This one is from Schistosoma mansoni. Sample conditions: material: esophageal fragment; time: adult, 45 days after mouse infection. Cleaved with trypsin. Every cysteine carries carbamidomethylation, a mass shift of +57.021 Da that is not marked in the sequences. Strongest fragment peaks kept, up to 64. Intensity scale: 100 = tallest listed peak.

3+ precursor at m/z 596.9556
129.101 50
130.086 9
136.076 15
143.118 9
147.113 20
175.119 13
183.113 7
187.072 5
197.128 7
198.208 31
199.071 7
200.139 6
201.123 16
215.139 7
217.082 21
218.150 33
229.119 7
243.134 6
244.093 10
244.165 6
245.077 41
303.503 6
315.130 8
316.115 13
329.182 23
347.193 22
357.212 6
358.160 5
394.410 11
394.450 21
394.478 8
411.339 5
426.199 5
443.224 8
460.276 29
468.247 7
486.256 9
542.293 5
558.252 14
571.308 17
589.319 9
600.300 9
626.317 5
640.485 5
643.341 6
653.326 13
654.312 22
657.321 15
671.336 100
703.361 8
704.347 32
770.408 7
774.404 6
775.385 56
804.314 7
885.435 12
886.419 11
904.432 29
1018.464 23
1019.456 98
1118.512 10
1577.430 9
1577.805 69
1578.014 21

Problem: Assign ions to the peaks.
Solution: 147.113 -> y1 +K; 218.150 -> y2 +A; 347.193 -> y3 +E; 460.276 -> y4 +L; 589.319 -> y5 +Q(deam); 704.347 -> y6 +D; 775.385 -> y7 +A; 904.432 -> y8 +E; 1019.456 -> y9 +D; 1118.512 -> y10 +V; 229.119 -> b2 +LD; 357.212 -> b3 +K; 486.256 -> b4 +E; 600.300 -> b5 +N; 671.336 -> b6 +A; 770.408 -> b7 +V; 885.435 -> b8 +D; 443.224 -> b8++; 130.086 -> y1-NH3; 200.139 -> y2-H2O; 329.182 -> y3-H2O; 571.308 -> y5-H2O; 886.419 -> y8-H2O; 468.247 -> b4-H2O; 653.326 -> b6-H2O; 654.312 -> b6-NH3; 201.123 -> a2; 643.341 -> a6; 187.072 -> int. AD; 215.139 -> int. Q(deam)L-CO; 217.082 -> int. DE-CO; 243.134 -> int. Q(deam)L; 244.093 -> int. EN; 245.077 -> int. DE; 315.130 -> int. ENA; 316.115 -> int. DEA; 358.160 -> int. DQ(deam)L

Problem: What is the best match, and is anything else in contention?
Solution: LDKENAVDEADQ(deam)LEAK
Probability correct: 0.99
Could also be: none found

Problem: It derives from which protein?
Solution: Tropomyosin-2 (P42638), residues 13 to 28; the same sequence is also encoded elsewhere (other genes: 3).

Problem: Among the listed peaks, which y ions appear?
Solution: y1, y2, y3, y4, y5, y6, y7, y8, y9 and y10.

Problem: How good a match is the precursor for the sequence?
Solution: The computed m/z is 596.9548; the error is therefore +1.4 ppm.

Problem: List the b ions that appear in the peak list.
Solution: b2, b3, b4, b5, b6, b7 and b8.